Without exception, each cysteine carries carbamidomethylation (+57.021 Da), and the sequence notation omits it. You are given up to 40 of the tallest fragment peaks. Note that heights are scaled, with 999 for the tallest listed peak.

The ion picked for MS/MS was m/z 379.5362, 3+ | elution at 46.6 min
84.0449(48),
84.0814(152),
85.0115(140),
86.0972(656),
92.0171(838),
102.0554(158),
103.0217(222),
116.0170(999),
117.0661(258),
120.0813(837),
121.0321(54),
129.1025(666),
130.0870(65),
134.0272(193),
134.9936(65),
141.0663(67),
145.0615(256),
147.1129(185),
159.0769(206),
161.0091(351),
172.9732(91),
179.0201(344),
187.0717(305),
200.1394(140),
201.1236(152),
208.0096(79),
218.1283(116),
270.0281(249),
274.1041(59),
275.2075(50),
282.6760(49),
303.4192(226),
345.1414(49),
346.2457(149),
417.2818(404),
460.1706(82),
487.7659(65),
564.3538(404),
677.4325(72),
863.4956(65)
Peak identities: 147.1129 = y1 | 275.2075 = y2 | 346.2457 = y3 | 417.2818 = y4 | 564.3538 = y5 | 282.6760 = y5 2+ | 677.4325 = y6 | 863.4956 = y8 | 145.0615 = b2 | 274.1041 = b3 | 345.1414 = b4 | 460.1706 = b5 | 129.1025 = y1-H2O | 130.0870 = y1-NH3 | 487.7659 = y9-H2O 2+ | 117.0661 = a2 | 84.0449 = imm(E-H2O) | 84.0814 = imm(K-NH3) | 86.0972 = imm(L/I) | 102.0554 = imm(E) | 120.0813 = imm(F)
Rank 1: SGEADIFAAKK
Confidence in the match: high
Alternative assignments: none
Modified residues: none
Elemental formula: C50H81N13O17
Mass error: -0.5 ppm
Share of listed intensity explained: 49%
Organism: Drosophila virilis
Observed mass: 1135.587 Da
Order not shown by the fragments: S1-G2

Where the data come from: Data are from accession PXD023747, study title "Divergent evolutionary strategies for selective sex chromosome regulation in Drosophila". Sampled organism(s): Drosophila virilis. Conditions of this sample: treatment: FLAG-only control pull-down; extract: anti-FLAG affinity purification, on-bead tryptic digest. Proteins were proteolysed with trypsin. MS instrument: Q Exactive HF | fragmentation: HCD.